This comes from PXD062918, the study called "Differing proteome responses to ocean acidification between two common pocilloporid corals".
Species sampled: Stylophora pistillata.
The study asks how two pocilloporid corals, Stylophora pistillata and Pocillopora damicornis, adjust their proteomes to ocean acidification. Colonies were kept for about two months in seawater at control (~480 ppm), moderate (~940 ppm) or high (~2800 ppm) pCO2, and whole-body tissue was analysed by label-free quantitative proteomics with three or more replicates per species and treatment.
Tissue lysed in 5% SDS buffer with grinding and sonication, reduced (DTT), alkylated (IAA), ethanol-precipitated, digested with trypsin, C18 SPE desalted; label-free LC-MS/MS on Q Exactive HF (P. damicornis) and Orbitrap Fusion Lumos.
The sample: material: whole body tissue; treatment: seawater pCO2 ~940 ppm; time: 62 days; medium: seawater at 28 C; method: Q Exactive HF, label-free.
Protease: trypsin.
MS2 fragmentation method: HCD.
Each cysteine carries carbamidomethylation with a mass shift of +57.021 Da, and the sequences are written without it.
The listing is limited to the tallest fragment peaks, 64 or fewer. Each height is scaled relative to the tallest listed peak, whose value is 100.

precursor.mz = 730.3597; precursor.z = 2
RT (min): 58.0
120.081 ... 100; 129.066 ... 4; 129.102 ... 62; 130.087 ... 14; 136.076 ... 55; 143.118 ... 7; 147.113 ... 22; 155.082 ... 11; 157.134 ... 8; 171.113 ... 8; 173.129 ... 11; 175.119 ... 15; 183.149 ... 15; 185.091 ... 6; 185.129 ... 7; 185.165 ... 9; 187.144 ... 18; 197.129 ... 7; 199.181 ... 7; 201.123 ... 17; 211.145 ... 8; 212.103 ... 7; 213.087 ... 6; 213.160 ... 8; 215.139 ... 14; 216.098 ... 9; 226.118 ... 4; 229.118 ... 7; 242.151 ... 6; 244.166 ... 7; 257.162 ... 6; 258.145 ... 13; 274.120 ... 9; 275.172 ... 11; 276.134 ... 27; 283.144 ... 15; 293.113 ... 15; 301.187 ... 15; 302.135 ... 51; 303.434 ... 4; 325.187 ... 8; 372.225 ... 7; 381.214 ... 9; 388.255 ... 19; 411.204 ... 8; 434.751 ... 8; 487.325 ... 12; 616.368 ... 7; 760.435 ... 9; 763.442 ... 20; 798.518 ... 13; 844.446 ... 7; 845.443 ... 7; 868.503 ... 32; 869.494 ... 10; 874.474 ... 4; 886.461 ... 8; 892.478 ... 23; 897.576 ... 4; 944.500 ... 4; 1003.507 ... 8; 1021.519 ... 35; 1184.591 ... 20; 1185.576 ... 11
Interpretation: AGFYEEFEVLQK - 0.99
Molecular formula: C69H98N14O21; Monoisotopic mass: 1458.7031 Da; Error: +1.2 ppm; Matched intensity: 56%; Bond coverage: 10 of 11; Observed mass: 1458.705 Da
What each peak is: {"147.113": "y1 +K", "275.172": "y2 +Q", "388.255": "y3 +L", "487.325": "y4 +V", "616.368": "y5 +E", "763.442": "y6 +F", "892.478": "y7 +E", "1021.519": "y8 +E", "1184.591": "y9 +Y", "129.066": "b2 +AG", "276.134": "b3 +F", "129.102": "y1-H2O", "130.087": "y1-NH3", "257.162": "y2-H2O", "258.145": "y2-NH3", "874.474": "y7-H2O", "1003.507": "y8-H2O", "185.165": "VL-CO internal", "201.123": "EV-CO internal", "213.160": "VL internal", "229.118": "EV internal", "242.151": "LQ internal", "293.113": "YE internal", "120.081": "imm(F)", "136.076": "imm(Y)"}